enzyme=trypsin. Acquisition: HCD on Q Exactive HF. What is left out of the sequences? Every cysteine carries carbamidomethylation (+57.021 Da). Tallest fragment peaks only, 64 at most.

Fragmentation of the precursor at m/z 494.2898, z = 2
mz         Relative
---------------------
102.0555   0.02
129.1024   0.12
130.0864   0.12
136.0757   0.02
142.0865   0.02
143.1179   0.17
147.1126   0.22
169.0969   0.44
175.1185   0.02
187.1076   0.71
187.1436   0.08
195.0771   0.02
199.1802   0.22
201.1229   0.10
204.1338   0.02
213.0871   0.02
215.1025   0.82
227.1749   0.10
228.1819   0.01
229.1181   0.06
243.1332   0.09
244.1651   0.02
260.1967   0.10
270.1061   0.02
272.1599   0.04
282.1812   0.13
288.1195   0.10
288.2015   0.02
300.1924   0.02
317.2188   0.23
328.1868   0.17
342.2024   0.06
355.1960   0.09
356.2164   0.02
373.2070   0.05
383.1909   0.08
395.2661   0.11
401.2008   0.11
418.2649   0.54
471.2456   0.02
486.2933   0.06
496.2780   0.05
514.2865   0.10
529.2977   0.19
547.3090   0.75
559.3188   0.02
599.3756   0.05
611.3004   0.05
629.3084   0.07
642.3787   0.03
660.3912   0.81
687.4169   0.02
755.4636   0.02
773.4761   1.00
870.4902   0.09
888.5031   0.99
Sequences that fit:
1) VDLLETGIK [99%]
Modifications: none
Theoretical neutral mass: 986.5648 Da
Mass error: +0.2 ppm
Matched intensity: 82%
Precursor neutral mass: 986.565 Da
Termini: one end was not made by the enzyme
Order not fixed by the main ion series: none
What each peak is: 773.4761: y7, 888.5031: y8, 215.1025: b2, 660.3912: y6, 547.3090: y5, 187.1076: a2, 418.2649: y4, 317.2188: y3, 147.1126: y1, 199.1802: internal LL-CO, 529.2977: y5-H2O, 328.1868: b3, 129.1024: y1-H2O, 130.0864: y1-NH3, 401.2008: internal LETG, 201.1229: y4-NH3²⁺, 260.1967: y2, 288.1195: internal ETG, 227.1749: internal LL, 870.4902: y8-H2O, 243.1332: internal LE, 229.1181: internal DL, 342.2024: internal DLL, 272.1599: internal TGI, 642.3787: y6-H2O, 755.4636: y7-H2O, 471.2456: internal DLLE, 270.1061: internal ETG-H2O, 300.1924: a3, 356.2164: internal LLE, 102.0555: immonium E